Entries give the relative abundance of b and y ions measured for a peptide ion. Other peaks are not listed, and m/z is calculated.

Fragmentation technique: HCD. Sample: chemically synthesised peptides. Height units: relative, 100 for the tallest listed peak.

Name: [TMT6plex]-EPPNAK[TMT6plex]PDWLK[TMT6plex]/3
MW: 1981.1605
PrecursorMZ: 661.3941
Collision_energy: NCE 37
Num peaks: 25
359.21 97 b1
376.28 40 y1
444.26 2 y5^2
456.27 11 b2
489.36 17 y2
548.33 32 b6^2
553.32 1 b3
622.89 7 y6^2
654.37 43 b8^2
658.41 8 y7^2
667.36 6 b4
675.44 64 y3
715.43 11 y8^2
747.41 4 b9^2
763.96 31 y9^2
790.47 10 y4
803.95 8 b10^2
812.48 100 y10^2
887.52 76 y5
1095.66 2 b6
1244.78 2 y6
1307.74 1 b8
1315.81 2 y7
1429.86 1 y8
1526.91 1 y9

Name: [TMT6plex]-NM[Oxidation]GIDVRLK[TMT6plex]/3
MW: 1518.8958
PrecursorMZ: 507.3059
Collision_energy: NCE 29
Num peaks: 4
372.77 100 y4^2
376.28 1 y1
489.36 2 y2
776.38 19 b5

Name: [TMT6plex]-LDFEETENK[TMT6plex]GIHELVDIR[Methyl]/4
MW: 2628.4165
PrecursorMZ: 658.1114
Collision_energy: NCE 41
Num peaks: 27
189.13 25 y1
302.22 100 y2
343.25 20 b1
417.25 5 y3
448.25 6 y7^2
458.28 31 b2
516.31 7 y4
605.35 19 b3
624.67 5 b12^3
629.40 18 y5
667.68 5 b13^3
705.38 1 b14^3
734.39 21 b4
758.44 18 y6
776.74 1 b16^3
782.92 11 b9^2
811.43 32 b10^2
833.48 2 y12^2
863.43 14 b5
867.97 12 b11^2
884.00 1 y13^2
895.50 9 y7
936.50 1 b12^2
964.48 4 b6
1065.61 3 y9
1093.53 2 b7
1207.57 2 b8

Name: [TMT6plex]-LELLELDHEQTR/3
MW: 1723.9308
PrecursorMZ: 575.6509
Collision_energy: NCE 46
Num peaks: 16
175.12 17 y1
276.17 6 y2
335.67 7 y5^2
343.25 25 b1
393.18 1 y6^2
404.23 15 y3
472.30 100 b2
533.27 22 y4
585.38 57 b3
670.33 25 y5
698.46 18 b4
785.35 6 y6
827.51 9 b5
898.44 2 y7
1027.48 2 y8
1055.62 2 b7

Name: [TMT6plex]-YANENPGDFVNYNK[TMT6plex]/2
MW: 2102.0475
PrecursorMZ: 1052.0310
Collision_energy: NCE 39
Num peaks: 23
376.28 62 y1
393.23 96 b1
464.27 64 b2
490.32 61 y2
578.31 64 b3
641.84 3 y9^2
653.38 45 y3
707.36 83 b4
767.42 65 y4
820.40 3 y12^2
821.40 100 b5
866.49 21 y5
918.45 5 b6
975.47 6 b7
1013.56 32 y6
1090.50 46 b8
1128.59 10 y7
1185.61 7 y8
1237.57 15 b9
1282.66 43 y9
1336.64 6 b10
1396.71 7 y10
1450.68 6 b11

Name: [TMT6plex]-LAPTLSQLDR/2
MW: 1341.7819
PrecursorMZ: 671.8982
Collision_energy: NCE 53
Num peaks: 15
175.12 100 y1
290.15 8 y2
343.25 100 b1
403.23 6 y3
414.29 76 b2
511.34 5 b3
531.29 3 y4
612.39 27 b4
618.32 5 y5
725.48 4 b5
731.40 3 y6
812.51 2 b6
832.45 1 y7
929.51 4 y8
1000.54 1 y9

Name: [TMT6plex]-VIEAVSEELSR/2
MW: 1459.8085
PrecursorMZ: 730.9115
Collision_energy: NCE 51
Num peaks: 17
175.12 80 y1
262.15 17 y2
329.24 94 b1
375.24 22 y3
442.32 42 b2
504.28 12 y4
571.37 100 b3
633.32 4 y5
642.40 71 b4
720.35 5 y6
741.47 16 b5
819.42 1 y7
828.50 8 b6
890.46 6 y8
957.55 2 b7
1019.50 2 y9
1132.58 2 y10

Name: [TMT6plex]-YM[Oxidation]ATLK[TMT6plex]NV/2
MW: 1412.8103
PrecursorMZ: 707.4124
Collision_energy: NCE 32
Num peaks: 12
393.23 100 b1
540.27 26 b2
589.39 47 y3
591.85 88 b6^2
611.31 22 b3
648.87 84 b7^2
702.47 51 y4
712.35 30 b4
803.52 46 y5
825.44 17 b5
874.56 72 y6
1021.59 27 y7

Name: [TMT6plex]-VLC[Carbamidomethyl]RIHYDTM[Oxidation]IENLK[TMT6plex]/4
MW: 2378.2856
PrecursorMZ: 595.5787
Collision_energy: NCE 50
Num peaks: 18
329.24 23 b1
336.87 3 b6^3
376.28 100 y1
379.73 36 b4^2
429.57 10 b8^3
436.27 10 b5^2
442.32 15 b2
489.36 22 y2
504.80 53 b6^2
586.33 6 b7^2
602.35 9 b3
603.40 22 y3
643.85 75 b8^2
694.37 7 b9^2
732.45 5 y4
758.45 3 b4
871.54 4 b5
969.49 4 y13^2